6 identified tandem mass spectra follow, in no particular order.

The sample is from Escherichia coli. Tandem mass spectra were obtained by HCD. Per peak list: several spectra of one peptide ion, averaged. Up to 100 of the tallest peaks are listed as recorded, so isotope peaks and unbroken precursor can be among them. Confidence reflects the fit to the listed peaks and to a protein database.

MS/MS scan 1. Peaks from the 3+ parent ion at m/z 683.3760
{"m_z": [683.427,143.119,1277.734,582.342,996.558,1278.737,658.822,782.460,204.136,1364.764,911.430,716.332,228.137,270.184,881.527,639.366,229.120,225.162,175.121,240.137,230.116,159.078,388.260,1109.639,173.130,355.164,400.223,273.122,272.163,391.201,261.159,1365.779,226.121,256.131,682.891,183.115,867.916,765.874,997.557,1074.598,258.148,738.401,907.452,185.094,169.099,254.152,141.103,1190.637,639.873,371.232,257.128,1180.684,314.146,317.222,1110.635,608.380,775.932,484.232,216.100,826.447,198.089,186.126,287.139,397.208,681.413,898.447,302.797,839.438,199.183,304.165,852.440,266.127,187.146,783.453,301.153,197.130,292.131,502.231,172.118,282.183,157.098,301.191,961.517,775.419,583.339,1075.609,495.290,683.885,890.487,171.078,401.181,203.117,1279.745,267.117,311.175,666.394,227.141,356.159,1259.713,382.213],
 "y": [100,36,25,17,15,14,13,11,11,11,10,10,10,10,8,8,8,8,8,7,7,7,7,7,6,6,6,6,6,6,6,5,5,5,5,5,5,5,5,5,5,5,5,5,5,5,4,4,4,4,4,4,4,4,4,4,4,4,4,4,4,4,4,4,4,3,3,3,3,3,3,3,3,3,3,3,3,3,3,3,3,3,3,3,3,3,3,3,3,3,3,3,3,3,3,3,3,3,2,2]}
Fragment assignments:
- 204.136: y2 +GK
- 317.222: y3 +I
- 388.260: y4 +A
- 582.342: y5 +H(cam)
- 681.413: y6 +V
- 782.460: y7 +T
- 881.527: y8 +V
- 996.558: y9 +D
- 1109.639: y10 +L
- 1180.684: y11 +A
- 1277.734: y12 +P
- 639.366: y12 2+
- 1364.764: y13 +S
- 775.419: y15 2+ +GQ
- 270.184: b3 +VAV
- 371.232: b4 +T
- 186.126: y2-H2O
- 1259.713: y12-H2O
- 738.401: y14-NH3 2+
- 143.119: a2
- 230.116: internal TGA
- 240.137: internal VTG-H2O
- 254.152: internal AVT-H2O
- 256.131: internal SPA
- 257.128: internal AGQ
- 258.148: internal VTG
- 272.163: internal AVT
- 273.122: internal GQS
- 282.183: internal PAL
- 287.139: internal TGAG
- 314.146: internal GAGQ
- 397.208: internal PALD
- 583.339: y5 iso1
- 639.873: y12 2+ iso1
- 775.932: y15 2+ iso1
- 783.453: y7 iso1
- 997.557: y9 iso1
- 1110.635: y10 iso1
- 1278.737: y12 iso1
- 1279.745: y12 iso2
- 1365.779: y13 iso1
Candidate peptides: {"VAVTGAGQSPALDVTVH(cam)AIGK": 0.99}
Molecular formula: C89H150N26O29
Cleavages seen: 15 of 20
Source protein: Glutamate--tRNA ligase (gltX, P04805)

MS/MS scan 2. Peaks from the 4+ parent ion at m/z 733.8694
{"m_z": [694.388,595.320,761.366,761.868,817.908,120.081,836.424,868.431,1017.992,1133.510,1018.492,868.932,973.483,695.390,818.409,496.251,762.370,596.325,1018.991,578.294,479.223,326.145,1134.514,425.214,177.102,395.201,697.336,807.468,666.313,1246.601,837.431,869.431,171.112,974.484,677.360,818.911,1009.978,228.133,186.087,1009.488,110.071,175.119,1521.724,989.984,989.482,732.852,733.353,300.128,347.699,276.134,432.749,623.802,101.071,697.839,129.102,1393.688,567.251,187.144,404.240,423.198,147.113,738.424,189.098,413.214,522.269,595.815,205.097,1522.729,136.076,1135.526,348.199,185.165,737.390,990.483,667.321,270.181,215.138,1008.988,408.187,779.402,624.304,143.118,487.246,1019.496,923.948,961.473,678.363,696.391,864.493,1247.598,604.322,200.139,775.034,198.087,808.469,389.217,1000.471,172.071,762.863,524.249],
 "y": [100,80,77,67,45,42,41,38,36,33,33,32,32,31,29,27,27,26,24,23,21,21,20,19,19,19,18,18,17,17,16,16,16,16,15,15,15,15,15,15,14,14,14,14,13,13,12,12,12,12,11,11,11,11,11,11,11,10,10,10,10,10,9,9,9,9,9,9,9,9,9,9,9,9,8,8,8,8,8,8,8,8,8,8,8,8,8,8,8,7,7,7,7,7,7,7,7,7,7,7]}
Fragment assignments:
- 175.119: y1 +R
- 395.201: y3 +GY
- 524.249: y4 +E
- 666.313: y6 +AA
- 779.402: y7 +L
- 836.424: y8 +G
- 973.483: y9 +H
- 487.246: y9 2+
- 1133.510: y10 +C(cam)
- 1246.601: y11 +L
- 623.802: y11 2+
- 697.336: y12 2+ +F
- 1521.724: y14 +GA
- 761.366: y14 2+
- 817.908: y15 2+ +L
- 868.431: y16 2+ +T
- 989.482: y19 2+ +GGQ
- 1017.992: y20 2+ +G
- 923.948: y17-NH3 2+
- 1008.988: y20-H2O 2+
- 1009.488: y20-NH3 2+
- 143.118: internal VA-CO
- 171.112: internal VA
- 172.071: internal GGG
- 186.087: internal GQ
- 187.144: internal TL-CO
- 200.139: internal QV-CO
- 215.138: internal TL
- 228.133: internal QV
- 270.181: internal VAV
- 276.134: internal GAF
- 300.128: internal GGGQ
- 389.217: internal LGAF
- 413.214: internal NQVA
- 101.071: imm Q
- 110.071: imm H
- 120.081: imm F
- 136.076: imm Y
- 624.304: y11 2+ iso1
- 667.321: y6 iso1
- 697.839: y12 2+ iso1
- 761.868: y14 2+ iso1
- 762.370: y14 2+ iso2
- 762.863: y14 2+ iso3
- 818.409: y15 2+ iso1
- 818.911: y15 2+ iso2
- 837.431: y8 iso1
- 868.932: y16 2+ iso1
- 869.431: y16 2+ iso2
- 974.484: y9 iso1
- 989.984: y19 2+ iso1
- 990.483: y19 2+ iso2
- 1009.978: y20-NH3 2+ iso1
- 1018.492: y20 2+ iso1
- 1018.991: y20 2+ iso2
- 1019.496: y20 2+ iso3
- 1134.514: y10 iso1
- 1135.526: y10 iso2
- 1247.598: y11 iso1
- 1522.729: y14 iso1
Candidate peptides: {"(carb)-MNQVAVVIGGGQTLGAFLC(cam)HGLAAEGYR": 0.99}
Molecular formula: C127H202N38O38S2
Cleavages seen: 15 of 27
Source protein: Sorbitol-6-phosphate 2-dehydrogenase (srlD, P05707)

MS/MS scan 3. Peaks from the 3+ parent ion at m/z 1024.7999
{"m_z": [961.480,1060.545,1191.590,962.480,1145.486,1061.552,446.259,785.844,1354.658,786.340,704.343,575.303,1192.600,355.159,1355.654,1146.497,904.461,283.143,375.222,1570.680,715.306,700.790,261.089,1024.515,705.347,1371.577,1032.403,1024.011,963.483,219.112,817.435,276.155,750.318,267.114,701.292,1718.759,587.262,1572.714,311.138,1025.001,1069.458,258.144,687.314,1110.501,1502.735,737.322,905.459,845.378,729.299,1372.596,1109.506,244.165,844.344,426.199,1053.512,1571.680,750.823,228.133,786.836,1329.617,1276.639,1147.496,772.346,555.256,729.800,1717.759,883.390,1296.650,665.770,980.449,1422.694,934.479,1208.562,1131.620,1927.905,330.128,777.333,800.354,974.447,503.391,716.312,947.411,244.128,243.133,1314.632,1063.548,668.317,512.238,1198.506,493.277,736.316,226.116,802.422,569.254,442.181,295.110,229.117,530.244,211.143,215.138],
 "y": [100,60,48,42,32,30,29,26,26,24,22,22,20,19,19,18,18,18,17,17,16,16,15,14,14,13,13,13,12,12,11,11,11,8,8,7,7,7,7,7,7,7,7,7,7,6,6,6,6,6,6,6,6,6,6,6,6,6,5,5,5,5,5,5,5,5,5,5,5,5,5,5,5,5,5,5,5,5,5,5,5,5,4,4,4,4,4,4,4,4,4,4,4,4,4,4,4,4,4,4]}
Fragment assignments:
- 276.155: y2 +EK
- 375.222: y3 +V
- 446.259: y4 +A
- 575.303: y5 +E
- 704.343: y6 +E
- 817.435: y7 +I
- 904.461: y8 +S
- 961.480: y9 +G
- 1060.545: y10 +V
- 1191.590: y11 +M
- 1354.658: y12 +Y
- 1927.905: y17
- 1032.403: b9
- 1145.486: b10 +L
- 1371.577: b12 +PE
- 750.318: b13 2+ +Q
- 1570.680: b14 +A
- 785.844: b14 2+
- 1718.759: b15 +F(deam)
- 258.144: y2-H2O
- 687.314: y6-NH3
- 777.333: b14-NH3 2+
- 211.143: internal LP
- 215.138: internal IE-CO
- 226.116: internal VGS-H2O
- 229.117: internal VE
- 243.133: internal IE
- 244.128: internal VGS
- 261.089: internal ME
- 267.114: internal YM-CO
- 295.110: internal YM
- 330.128: internal EEA
- 355.159: internal PEQ
- 426.199: internal PEQA
- 737.322: internal PEQAF(deam)Y
- 705.347: y6 iso1
- 750.823: b13 2+ iso1
- 786.340: b14 2+ iso1
- 786.836: b14 2+ iso2
- 905.459: y8 iso1
- 962.480: y9 iso1
- 963.483: y9 iso2
- 1061.552: y10 iso1
- 1146.497: b10 iso1
- 1147.496: b10 iso2
- 1192.600: y11 iso1
- 1355.654: y12 iso1
- 1372.596: b12 iso1
- 1571.680: b14 iso1
Candidate peptides: {"GIMEGEYDHLPEQAF(deam)YMVGSIEEAVEK": 0.99}
Molecular formula: C136H202N30O47S2
Cleavages seen: 16 of 26
Source protein: ATP synthase subunit beta (atpD, P0ABB4)

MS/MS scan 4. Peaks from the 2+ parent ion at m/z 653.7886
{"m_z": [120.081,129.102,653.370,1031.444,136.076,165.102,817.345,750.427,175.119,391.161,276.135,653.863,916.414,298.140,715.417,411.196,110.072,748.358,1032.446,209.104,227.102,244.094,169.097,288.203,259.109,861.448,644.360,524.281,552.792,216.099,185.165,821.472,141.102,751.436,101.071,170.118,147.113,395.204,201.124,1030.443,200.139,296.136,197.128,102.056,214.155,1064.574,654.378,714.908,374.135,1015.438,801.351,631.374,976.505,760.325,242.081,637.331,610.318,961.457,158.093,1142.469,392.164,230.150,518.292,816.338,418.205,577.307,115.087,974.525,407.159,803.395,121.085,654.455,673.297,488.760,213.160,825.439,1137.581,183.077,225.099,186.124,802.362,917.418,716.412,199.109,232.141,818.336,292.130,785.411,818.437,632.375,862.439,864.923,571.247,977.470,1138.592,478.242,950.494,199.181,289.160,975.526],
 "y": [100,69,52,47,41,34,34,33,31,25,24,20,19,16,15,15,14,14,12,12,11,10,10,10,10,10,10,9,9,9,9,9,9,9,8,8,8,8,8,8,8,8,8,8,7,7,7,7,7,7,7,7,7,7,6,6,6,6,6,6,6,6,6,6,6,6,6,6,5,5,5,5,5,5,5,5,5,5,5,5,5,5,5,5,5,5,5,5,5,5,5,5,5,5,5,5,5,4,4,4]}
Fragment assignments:
- 175.119: y1 +R
- 232.141: y2 +G
- 395.204: y3 +Y
- 673.297: y5 +F(ox)D
- 760.325: y6 +S
- 817.345: y7 +G
- 916.414: y8 +V
- 1031.444: y9 +D
- 276.135: b2 +FQ
- 391.161: b3 +D
- 158.093: y1-NH3
- 1142.469: y10-NH3
- 571.247: y10-H2O 2+
- 259.109: b2-NH3
- 374.135: b3-NH3
- 101.071: imm Q
- 120.081: imm F
- 136.076: imm Y
- 121.085: imm F iso1
- 392.164: b3 iso1
- 818.336: y7 iso1
- 917.418: y8 iso1
- 1032.446: y9 iso1
Candidate peptides: {"FQDVGSF(ox)DYGR": 0.99}
Molecular formula: C58H79N15O20
Cleavages seen: 8 of 10
Source protein: Outer membrane porin C (ompC, P06996)

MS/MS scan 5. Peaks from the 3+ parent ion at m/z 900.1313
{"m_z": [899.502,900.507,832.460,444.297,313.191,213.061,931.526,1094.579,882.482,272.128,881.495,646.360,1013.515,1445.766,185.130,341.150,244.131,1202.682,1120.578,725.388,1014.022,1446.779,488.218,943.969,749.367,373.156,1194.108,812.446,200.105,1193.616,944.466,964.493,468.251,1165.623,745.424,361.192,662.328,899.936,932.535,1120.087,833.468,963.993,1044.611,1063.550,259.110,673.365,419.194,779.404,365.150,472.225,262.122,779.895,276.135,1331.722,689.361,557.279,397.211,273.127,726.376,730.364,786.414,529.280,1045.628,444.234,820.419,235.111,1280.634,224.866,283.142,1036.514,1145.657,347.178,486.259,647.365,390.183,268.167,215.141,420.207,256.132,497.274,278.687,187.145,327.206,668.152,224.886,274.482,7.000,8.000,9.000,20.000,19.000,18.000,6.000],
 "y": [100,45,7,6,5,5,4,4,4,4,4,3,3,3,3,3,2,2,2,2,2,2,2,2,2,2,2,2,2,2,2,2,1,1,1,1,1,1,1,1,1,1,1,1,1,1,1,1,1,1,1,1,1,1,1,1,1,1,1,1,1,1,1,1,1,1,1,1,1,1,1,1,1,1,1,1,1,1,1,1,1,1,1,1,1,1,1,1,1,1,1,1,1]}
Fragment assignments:
- 444.297: y4
- 646.360: y6 +SD
- 745.424: y7 +V
- 832.460: y8 +S
- 931.526: y9 +V
- 1044.611: y10 +I
- 1145.657: y11 +T
- 1202.682: y12 +G
- 1331.722: y13 +E
- 1445.766: y14 +N
- 820.419: y15 2+ +H(cam)
- 963.993: y18 2+ +SEA
- 1013.515: y19 2+ +V
- 1120.087: y21 2+ +NV
- 1193.616: y22 2+ +F
- 185.130: b2 +IA
- 313.191: b3 +Q
- 673.365: b6 +FNV
- 557.279: b5-NH3
- 272.128: internal DGV
- 347.178: internal AQF
- 361.192: internal FNV
- 390.183: internal QFN
- 273.127: internal DGV iso1
- 647.365: y6 iso1
- 833.468: y8 iso1
- 932.535: y9 iso1
- 964.493: y18 2+ iso1
- 1014.022: y19 2+ iso1
- 1045.628: y10 iso1
- 1120.578: y21 2+ iso1
- 1194.108: y22 2+ iso1
- 1446.779: y14 iso1
Candidate peptides: {"IAQFNVVSEAH(cam)NEGTIVSVSDGVIR": 0.95}
Molecular formula: C116H188N34O40
Cleavages seen: 16 of 24
Source protein: ATP synthase subunit alpha (atpA, P0ABB0)

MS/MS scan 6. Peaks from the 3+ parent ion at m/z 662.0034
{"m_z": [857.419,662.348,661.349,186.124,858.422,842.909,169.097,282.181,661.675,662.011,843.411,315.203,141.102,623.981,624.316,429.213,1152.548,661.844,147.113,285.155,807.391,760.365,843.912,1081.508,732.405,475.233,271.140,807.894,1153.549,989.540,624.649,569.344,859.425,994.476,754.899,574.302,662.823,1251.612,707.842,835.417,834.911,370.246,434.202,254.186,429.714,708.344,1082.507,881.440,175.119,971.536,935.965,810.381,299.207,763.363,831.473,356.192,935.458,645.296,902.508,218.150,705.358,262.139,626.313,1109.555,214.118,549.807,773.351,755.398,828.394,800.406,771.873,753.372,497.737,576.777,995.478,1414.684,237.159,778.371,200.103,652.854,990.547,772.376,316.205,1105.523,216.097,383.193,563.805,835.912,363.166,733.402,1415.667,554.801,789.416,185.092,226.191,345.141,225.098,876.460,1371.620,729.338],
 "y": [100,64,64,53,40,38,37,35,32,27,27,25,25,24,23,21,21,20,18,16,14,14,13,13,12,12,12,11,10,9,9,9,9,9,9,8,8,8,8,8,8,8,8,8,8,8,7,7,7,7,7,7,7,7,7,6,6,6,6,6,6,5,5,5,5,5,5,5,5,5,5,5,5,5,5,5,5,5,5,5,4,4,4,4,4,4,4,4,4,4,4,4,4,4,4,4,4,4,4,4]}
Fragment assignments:
- 147.113: y1 +K
- 218.150: y2 +A
- 315.203: y3 +P
- 475.233: y4 +C(cam)
- 574.302: y5 +V
- 760.365: y7 +GE
- 857.419: y8 +P
- 429.213: y8 2+
- 994.476: y9 +H
- 497.737: y9 2+
- 1081.508: y10 +S
- 1152.548: y11 +A
- 576.777: y11 2+
- 1251.612: y12 +V
- 626.313: y12 2+
- 1414.684: y13 +Y
- 707.842: y13 2+
- 771.873: y14 2+ +Q
- 807.391: y15 2+ +A
- 842.909: y16 2+ +A
- 624.316: y17 3+ +K(cm)
- 763.363: y14-NH3 2+
- 282.181: b2-H2O
- 662.011: p 3+
- 141.102: internal PA-CO
- 169.097: internal PA
- 200.103: internal AQ
- 225.098: internal SH
- 271.140: internal AAQ
- 363.166: internal AQY
- 383.193: internal PGEV
- 434.202: internal AAQY
- 316.205: y3 iso1
- 429.714: y8 2+ iso1
- 624.649: y17 3+ iso1
- 662.348: p 3+ iso1
- 708.344: y13 2+ iso1
- 772.376: y14 2+ iso1
- 807.894: y15 2+ iso1
- 843.411: y16 2+ iso1
- 843.912: y16 2+ iso2
- 858.422: y8 iso1
- 859.425: y8 iso2
- 995.478: y9 iso1
- 1082.507: y10 iso1
- 1153.549: y11 iso1
- 1415.667: y13 iso1
Candidate peptides: {"IK(cm)AAQYVASHPGEVC(cam)PAK": 0.99}
Molecular formula: C87H138N24O27S
Cleavages seen: 16 of 17
Source protein: Alkyl hydroperoxide reductase C (ahpC, P0AE08)